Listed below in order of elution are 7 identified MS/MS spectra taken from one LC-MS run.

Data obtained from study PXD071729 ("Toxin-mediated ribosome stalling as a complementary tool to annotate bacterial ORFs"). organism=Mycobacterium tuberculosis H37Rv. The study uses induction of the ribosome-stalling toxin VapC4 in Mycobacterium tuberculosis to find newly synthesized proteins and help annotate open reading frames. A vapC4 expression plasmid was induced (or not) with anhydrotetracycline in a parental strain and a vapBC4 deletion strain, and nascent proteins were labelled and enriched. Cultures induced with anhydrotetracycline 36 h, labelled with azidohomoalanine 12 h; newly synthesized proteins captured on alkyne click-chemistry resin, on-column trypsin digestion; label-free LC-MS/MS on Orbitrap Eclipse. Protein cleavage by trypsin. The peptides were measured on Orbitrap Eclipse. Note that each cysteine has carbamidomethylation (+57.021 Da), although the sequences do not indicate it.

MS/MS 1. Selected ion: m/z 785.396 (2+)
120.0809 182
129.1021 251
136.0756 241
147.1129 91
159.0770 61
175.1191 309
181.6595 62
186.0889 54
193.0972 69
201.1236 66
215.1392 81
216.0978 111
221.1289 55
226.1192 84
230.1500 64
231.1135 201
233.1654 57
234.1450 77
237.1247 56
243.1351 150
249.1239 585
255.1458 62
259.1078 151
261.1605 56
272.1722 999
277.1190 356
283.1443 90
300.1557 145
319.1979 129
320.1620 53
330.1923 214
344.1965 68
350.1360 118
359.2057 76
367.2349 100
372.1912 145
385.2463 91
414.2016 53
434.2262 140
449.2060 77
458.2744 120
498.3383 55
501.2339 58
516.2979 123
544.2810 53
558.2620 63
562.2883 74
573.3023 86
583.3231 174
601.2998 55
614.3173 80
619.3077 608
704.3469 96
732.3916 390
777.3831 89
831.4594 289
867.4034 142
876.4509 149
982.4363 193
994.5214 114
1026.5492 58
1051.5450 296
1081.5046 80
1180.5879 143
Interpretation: EFLEGYVIGQDTAK
Confidence in the match: 99%
Lower-ranked matches: none in contention
Elemental formula: C71H108N16O24; Species: Mycobacterium tuberculosis
Labelled peaks:
120.0809 182 immonium F
129.1021 251 y1-H2O
136.0756 241 immonium Y
147.1129 91 y1
159.0770 61 none
175.1191 309 none
181.6595 62 none
186.0889 54 GQ internal
193.0972 69 none
201.1236 66 y2-NH3
215.1392 81 LE-CO internal
216.0978 111 none
221.1289 55 none
226.1192 84 none
230.1500 64 none
231.1135 201 none
233.1654 57 FL-CO internal
234.1450 77 none
237.1247 56 none
243.1351 150 LE internal
249.1239 585 a2
255.1458 62 none
259.1078 151 b2-H2O
261.1605 56 FL internal
272.1722 999 none
277.1190 356 b2
283.1443 90 none
300.1557 145 LEG internal
319.1979 129 y3
320.1620 53 GYV internal
330.1923 214 none
344.1965 68 none
350.1360 118 EGY internal
359.2057 76 none
367.2349 100 none
372.1912 145 b3-H2O
385.2463 91 none
414.2016 53 IGQD internal
434.2262 140 y4
449.2060 77 EGYV internal
458.2744 120 none
498.3383 55 none
501.2339 58 b4-H2O
516.2979 123 none
544.2810 53 none
558.2620 63 b5-H2O
562.2883 74 y5
573.3023 86 none
583.3231 174 none
601.2998 55 y6-H2O
614.3173 80 none
619.3077 608 y6
704.3469 96 none
732.3916 390 y7
777.3831 89 none
831.4594 289 y8
867.4034 142 none
876.4509 149 none
982.4363 193 none
994.5214 114 y9
1026.5492 58 none
1051.5450 296 y10
1081.5046 80 none
1180.5879 143 y11
Probable second peptide in the scan: KAGEVEYVPSSEVDYMDVSPR (3+, m/z 786.37): y1 175.12, y2 272.17, y3 359.21, y4 458.27, y5 573.30, b6 614.32, b7 777.38, y7 867.40, b8 876.45, y8 982.44, y9 1081.50

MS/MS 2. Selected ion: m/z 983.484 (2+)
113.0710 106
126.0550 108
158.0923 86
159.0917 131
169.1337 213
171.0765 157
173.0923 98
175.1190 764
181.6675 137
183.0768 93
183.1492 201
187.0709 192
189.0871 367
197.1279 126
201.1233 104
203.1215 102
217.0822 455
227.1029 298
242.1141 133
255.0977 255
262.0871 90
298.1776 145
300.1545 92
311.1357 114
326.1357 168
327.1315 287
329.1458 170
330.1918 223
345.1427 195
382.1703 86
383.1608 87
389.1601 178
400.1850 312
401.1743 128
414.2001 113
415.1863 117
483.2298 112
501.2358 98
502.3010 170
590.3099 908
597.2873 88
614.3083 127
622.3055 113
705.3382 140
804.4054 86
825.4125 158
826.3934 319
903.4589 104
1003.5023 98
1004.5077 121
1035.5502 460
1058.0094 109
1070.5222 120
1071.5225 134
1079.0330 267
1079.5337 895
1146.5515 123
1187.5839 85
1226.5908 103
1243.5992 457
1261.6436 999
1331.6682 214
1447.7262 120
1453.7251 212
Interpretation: ATSSATWPEPISYTALDR
Confidence in the match: 90%
Lower-ranked matches: none in contention
Elemental formula: C87H132N22O30; Species: Mycobacterium tuberculosis
Labelled peaks:
113.0710 106 none
126.0550 108 none
158.0923 86 y1-NH3
159.0917 131 immonium W
169.1337 213 none
171.0765 157 none
173.0923 98 b2
175.1190 764 y1
181.6675 137 none
183.0768 93 none
183.1492 201 none
187.0709 192 none
189.0871 367 none
197.1279 126 none
201.1233 104 none
203.1215 102 none
217.0822 455 none
227.1029 298 none
242.1141 133 b3-H2O
255.0977 255 none
262.0871 90 none
298.1776 145 PIS internal
300.1545 92 ALD internal
311.1357 114 none
326.1357 168 none
327.1315 287 none
329.1458 170 b4-H2O
330.1918 223 none
345.1427 195 none
382.1703 86 none
383.1608 87 none
389.1601 178 none
400.1850 312 b5-H2O
401.1743 128 none
414.2001 113 none
415.1863 117 none
483.2298 112 none
501.2358 98 b6-H2O
502.3010 170 none
590.3099 908 none
597.2873 88 none
614.3083 127 none
622.3055 113 none
705.3382 140 none
804.4054 86 none
825.4125 158 y7
826.3934 319 none
903.4589 104 none
1003.5023 98 none
1004.5077 121 none
1035.5502 460 y9
1058.0094 109 none
1070.5222 120 none
1071.5225 134 none
1079.0330 267 none
1079.5337 895 none
1146.5515 123 none
1187.5839 85 none
1226.5908 103 none
1243.5992 457 none
1261.6436 999 y11
1331.6682 214 none
1447.7262 120 y12
1453.7251 212 none
Probable second peptide in the scan: SEAGMVTDPVTCRPDNTLAQVDALCAR (3+, m/z 983.13): b2 217.08, b4 345.14, y5 590.31, y6 705.34, y7 804.41, y9 1003.50, y12 1331.67

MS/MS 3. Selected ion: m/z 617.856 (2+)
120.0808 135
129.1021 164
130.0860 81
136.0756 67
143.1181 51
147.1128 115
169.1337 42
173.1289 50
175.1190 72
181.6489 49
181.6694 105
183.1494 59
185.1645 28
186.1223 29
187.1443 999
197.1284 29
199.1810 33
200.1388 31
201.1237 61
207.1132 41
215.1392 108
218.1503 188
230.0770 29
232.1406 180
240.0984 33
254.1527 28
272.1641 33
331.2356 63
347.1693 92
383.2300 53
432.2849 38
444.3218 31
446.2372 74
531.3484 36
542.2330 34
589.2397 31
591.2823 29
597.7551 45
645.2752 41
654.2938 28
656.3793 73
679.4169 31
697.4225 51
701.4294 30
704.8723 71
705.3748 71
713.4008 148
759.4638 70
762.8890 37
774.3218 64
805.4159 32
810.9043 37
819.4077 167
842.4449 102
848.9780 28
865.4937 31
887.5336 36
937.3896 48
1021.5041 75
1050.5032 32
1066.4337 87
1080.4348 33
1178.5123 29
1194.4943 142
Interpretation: LSFQDIVIATK
Confidence in the match: 90%
Lower-ranked matches: none in contention
Elemental formula: C57H95N13O17; Species: Mycobacterium tuberculosis
Labelled peaks:
120.0808 135 immonium F
129.1021 164 y1-H2O
130.0860 81 y1-NH3
136.0756 67 none
143.1181 51 none
147.1128 115 y1
169.1337 42 none
173.1289 50 a2
175.1190 72 none
181.6489 49 none
181.6694 105 none
183.1494 59 none
185.1645 28 none
186.1223 29 none
187.1443 999 none
197.1284 29 none
199.1810 33 none
200.1388 31 none
201.1237 61 b2
207.1132 41 none
215.1392 108 none
218.1503 188 none
230.0770 29 none
232.1406 180 none
240.0984 33 none
254.1527 28 none
272.1641 33 none
331.2356 63 none
347.1693 92 none
383.2300 53 none
432.2849 38 y4
444.3218 31 none
446.2372 74 none
531.3484 36 y5
542.2330 34 none
589.2397 31 none
591.2823 29 b5
597.7551 45 none
645.2752 41 none
654.2938 28 none
656.3793 73 none
679.4169 31 none
697.4225 51 none
701.4294 30 none
704.8723 71 none
705.3748 71 none
713.4008 148 none
759.4638 70 y7
762.8890 37 none
774.3218 64 none
805.4159 32 none
810.9043 37 none
819.4077 167 none
842.4449 102 none
848.9780 28 none
865.4937 31 none
887.5336 36 y8
937.3896 48 none
1021.5041 75 none
1050.5032 32 none
1066.4337 87 none
1080.4348 33 none
1178.5123 29 none
1194.4943 142 none

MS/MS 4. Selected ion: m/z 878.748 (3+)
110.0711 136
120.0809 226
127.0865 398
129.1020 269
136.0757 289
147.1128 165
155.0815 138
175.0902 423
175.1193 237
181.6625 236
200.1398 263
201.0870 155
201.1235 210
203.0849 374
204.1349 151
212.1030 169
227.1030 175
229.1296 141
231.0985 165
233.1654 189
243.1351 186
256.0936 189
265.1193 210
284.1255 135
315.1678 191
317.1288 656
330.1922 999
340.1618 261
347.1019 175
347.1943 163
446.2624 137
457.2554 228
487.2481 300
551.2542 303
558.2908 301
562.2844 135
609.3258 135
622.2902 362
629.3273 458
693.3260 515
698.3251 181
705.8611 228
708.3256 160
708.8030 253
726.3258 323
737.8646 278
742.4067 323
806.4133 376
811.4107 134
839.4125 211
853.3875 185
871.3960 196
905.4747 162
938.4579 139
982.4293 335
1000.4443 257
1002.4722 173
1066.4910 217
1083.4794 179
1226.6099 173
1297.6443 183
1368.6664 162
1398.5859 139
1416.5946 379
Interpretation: EYAAEHGLETEADIEAVLAAGM[Oxidation]AEK
Confidence in the match: 90%
Lower-ranked matches: none in contention
Elemental formula: C112H176N28O43S; Species: Mycobacterium tuberculosis
Labelled peaks:
110.0711 136 immonium H
120.0809 226 none
127.0865 398 none
129.1020 269 y1-H2O
136.0757 289 immonium Y
147.1128 165 y1
155.0815 138 none
175.0902 423 none
175.1193 237 none
181.6625 236 none
200.1398 263 none
201.0870 155 none
201.1235 210 none
203.0849 374 none
204.1349 151 none
212.1030 169 none
227.1030 175 none
229.1296 141 none
231.0985 165 none
233.1654 189 none
243.1351 186 none
256.0936 189 none
265.1193 210 a2
284.1255 135 none
315.1678 191 none
317.1288 656 none
330.1922 999 none
340.1618 261 none
347.1019 175 none
347.1943 163 y3
446.2624 137 none
457.2554 228 none
487.2481 300 none
551.2542 303 y5
558.2908 301 y6-CH4SO
562.2844 135 none
609.3258 135 none
622.2902 362 y6
629.3273 458 y7-CH4SO
693.3260 515 y7
698.3251 181 none
705.8611 228 none
708.3256 160 none
708.8030 253 b13++
726.3258 323 none
737.8646 278 none
742.4067 323 none
806.4133 376 y8
811.4107 134 none
839.4125 211 none
853.3875 185 b8-H2O
871.3960 196 b8
905.4747 162 y9
938.4579 139 none
982.4293 335 b9-H2O
1000.4443 257 b9
1002.4722 173 none
1066.4910 217 none
1083.4794 179 b10-H2O
1226.6099 173 none
1297.6443 183 none
1368.6664 162 none
1398.5859 139 b13-H2O
1416.5946 379 b13
Probable second peptide in the scan: AMNIPEGAFSHISTGGGASLEYLEGK (3+, m/z 879.43): b2 203.08, y2 204.13, b3 317.13, y4 446.26, y5 609.33, y14 1368.67

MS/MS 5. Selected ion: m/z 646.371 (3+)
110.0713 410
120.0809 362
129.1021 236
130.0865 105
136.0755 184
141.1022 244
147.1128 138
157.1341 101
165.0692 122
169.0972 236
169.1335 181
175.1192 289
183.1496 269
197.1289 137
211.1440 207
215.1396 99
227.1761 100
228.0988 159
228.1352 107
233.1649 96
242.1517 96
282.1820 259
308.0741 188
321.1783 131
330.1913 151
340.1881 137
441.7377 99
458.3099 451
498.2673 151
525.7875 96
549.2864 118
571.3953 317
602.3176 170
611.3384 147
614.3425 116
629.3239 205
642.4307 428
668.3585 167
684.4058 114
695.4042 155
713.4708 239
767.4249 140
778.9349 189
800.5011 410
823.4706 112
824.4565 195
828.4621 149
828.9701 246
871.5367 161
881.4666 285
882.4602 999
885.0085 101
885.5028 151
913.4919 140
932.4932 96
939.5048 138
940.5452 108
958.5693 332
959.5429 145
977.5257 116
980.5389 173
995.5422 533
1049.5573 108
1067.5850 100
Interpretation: APLVAAVLHQNPLTHLDK
Confidence in the match: 90%
Lower-ranked matches: none in contention
Elemental formula: C88H145N25O24; Species: Mycobacterium tuberculosis
Labelled peaks:
110.0713 410 immonium H
120.0809 362 none
129.1021 236 y1-H2O
130.0865 105 y1-NH3
136.0755 184 none
141.1022 244 a2
147.1128 138 y1
157.1341 101 none
165.0692 122 none
169.0972 236 b2
169.1335 181 none
175.1192 289 none
183.1496 269 none
197.1289 137 none
211.1440 207 none
215.1396 99 none
227.1761 100 none
228.0988 159 none
228.1352 107 none
233.1649 96 none
242.1517 96 none
282.1820 259 b3
308.0741 188 none
321.1783 131 none
330.1913 151 none
340.1881 137 none
441.7377 99 none
458.3099 451 none
498.2673 151 none
525.7875 96 none
549.2864 118 none
571.3953 317 none
602.3176 170 none
611.3384 147 none
614.3425 116 none
629.3239 205 none
642.4307 428 none
668.3585 167 none
684.4058 114 none
695.4042 155 none
713.4708 239 none
767.4249 140 none
778.9349 189 y14++
800.5011 410 none
823.4706 112 y7
824.4565 195 none
828.4621 149 y15++
828.9701 246 y15++ 13C
871.5367 161 none
881.4666 285 none
882.4602 999 none
885.0085 101 y16++
885.5028 151 y16++ 13C
913.4919 140 none
932.4932 96 none
939.5048 138 none
940.5452 108 none
958.5693 332 none
959.5429 145 none
977.5257 116 none
980.5389 173 none
995.5422 533 none
1049.5573 108 none
1067.5850 100 none
Probable second peptide in the scan: APLITAQEGVSASAALGLLR (3+, m/z 646.71): y1 175.12, y4 458.31, y5 571.40, y6 642.43, y7 713.47, y8 800.50, b8 824.46, y9 871.54, y10 958.57, b10 980.54

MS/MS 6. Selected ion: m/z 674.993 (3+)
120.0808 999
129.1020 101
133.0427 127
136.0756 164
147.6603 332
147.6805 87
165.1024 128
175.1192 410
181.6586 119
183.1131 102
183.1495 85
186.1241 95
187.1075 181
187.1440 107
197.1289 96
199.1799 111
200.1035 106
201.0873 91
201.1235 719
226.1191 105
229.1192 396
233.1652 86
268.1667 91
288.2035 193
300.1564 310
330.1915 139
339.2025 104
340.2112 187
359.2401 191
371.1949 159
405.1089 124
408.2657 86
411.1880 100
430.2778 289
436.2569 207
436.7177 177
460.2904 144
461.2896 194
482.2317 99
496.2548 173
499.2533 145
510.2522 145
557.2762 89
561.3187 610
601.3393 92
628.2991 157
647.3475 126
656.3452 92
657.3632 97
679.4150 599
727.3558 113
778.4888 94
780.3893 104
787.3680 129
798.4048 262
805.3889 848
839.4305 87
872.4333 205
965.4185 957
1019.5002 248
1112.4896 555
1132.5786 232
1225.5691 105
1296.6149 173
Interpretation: DLAQAEVALFCEDMAALR
Confidence in the match: 99%
Lower-ranked matches: none in contention
Elemental formula: C86H139N23O29S2; Species: Mycobacterium tuberculosis
Labelled peaks:
120.0808 999 immonium F
129.1020 101 none
133.0427 127 immonium C(cam)
136.0756 164 none
147.6603 332 none
147.6805 87 none
165.1024 128 none
175.1192 410 y1
181.6586 119 none
183.1131 102 none
183.1495 85 none
186.1241 95 none
187.1075 181 none
187.1440 107 none
197.1289 96 none
199.1799 111 none
200.1035 106 AQ internal
201.0873 91 AE internal
201.1235 719 a2
226.1191 105 none
229.1192 396 b2
233.1652 86 none
268.1667 91 none
288.2035 193 y2
300.1564 310 b3
330.1915 139 none
339.2025 104 none
340.2112 187 none
359.2401 191 y3
371.1949 159 AEVA internal
405.1089 124 CED internal
408.2657 86 none
411.1880 100 b4-NH3
430.2778 289 y4
436.2569 207 none
436.7177 177 none
460.2904 144 none
461.2896 194 none
482.2317 99 b5-NH3
496.2548 173 none
499.2533 145 b5
510.2522 145 none
557.2762 89 none
561.3187 610 y5
601.3393 92 none
628.2991 157 b6
647.3475 126 none
656.3452 92 none
657.3632 97 none
679.4150 599 none
727.3558 113 b7
778.4888 94 none
780.3893 104 b8-H2O
787.3680 129 none
798.4048 262 b8
805.3889 848 y7
839.4305 87 none
872.4333 205 none
965.4185 957 y8
1019.5002 248 none
1112.4896 555 y9
1132.5786 232 none
1225.5691 105 y10
1296.6149 173 y11

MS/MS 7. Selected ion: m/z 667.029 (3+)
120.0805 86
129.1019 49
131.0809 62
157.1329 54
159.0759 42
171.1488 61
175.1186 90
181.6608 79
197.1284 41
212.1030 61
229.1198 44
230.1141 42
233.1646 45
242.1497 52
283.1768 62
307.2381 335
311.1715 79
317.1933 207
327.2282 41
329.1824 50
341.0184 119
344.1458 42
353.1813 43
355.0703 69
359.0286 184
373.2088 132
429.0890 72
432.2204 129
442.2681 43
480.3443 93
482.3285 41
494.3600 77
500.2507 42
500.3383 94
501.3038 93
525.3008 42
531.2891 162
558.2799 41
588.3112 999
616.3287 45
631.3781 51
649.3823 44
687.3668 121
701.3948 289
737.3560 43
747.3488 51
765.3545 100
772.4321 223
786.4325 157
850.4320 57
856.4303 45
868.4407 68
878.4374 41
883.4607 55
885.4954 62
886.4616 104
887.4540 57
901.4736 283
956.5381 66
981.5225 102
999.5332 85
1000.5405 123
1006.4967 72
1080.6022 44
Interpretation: AGTVLTLDDLVEAIGVDAAR
Confidence in the match: 99%
Lower-ranked matches: none in contention
Elemental formula: C86H147N23O31; Species: Mycobacterium tuberculosis
Labelled peaks:
120.0805 86 none
129.1019 49 none
131.0809 62 GT-CO internal
157.1329 54 none
159.0759 42 GT internal
171.1488 61 none
175.1186 90 y1
181.6608 79 none
197.1284 41 none
212.1030 61 b3-H2O
229.1198 44 LD internal
230.1141 42 b3
233.1646 45 none
242.1497 52 AIG internal
283.1768 62 none
307.2381 335 none
311.1715 79 b4-H2O
317.1933 207 y3
327.2282 41 none
329.1824 50 b4
341.0184 119 none
344.1458 42 LDD internal
353.1813 43 none
355.0703 69 none
359.0286 184 none
373.2088 132 none
429.0890 72 none
432.2204 129 y4
442.2681 43 b5
480.3443 93 none
482.3285 41 none
494.3600 77 none
500.2507 42 none
500.3383 94 none
501.3038 93 none
525.3008 42 b6-H2O
531.2891 162 y5
558.2799 41 none
588.3112 999 y6
616.3287 45 none
631.3781 51 none
649.3823 44 none
687.3668 121 none
701.3948 289 y7
737.3560 43 none
747.3488 51 none
765.3545 100 none
772.4321 223 y8
786.4325 157 none
850.4320 57 none
856.4303 45 none
868.4407 68 b9-H2O
878.4374 41 none
883.4607 55 y9-H2O
885.4954 62 none
886.4616 104 none
887.4540 57 none
901.4736 283 y9
956.5381 66 none
981.5225 102 b10-H2O
999.5332 85 b10
1000.5405 123 y10
1006.4967 72 none
1080.6022 44 b11-H2O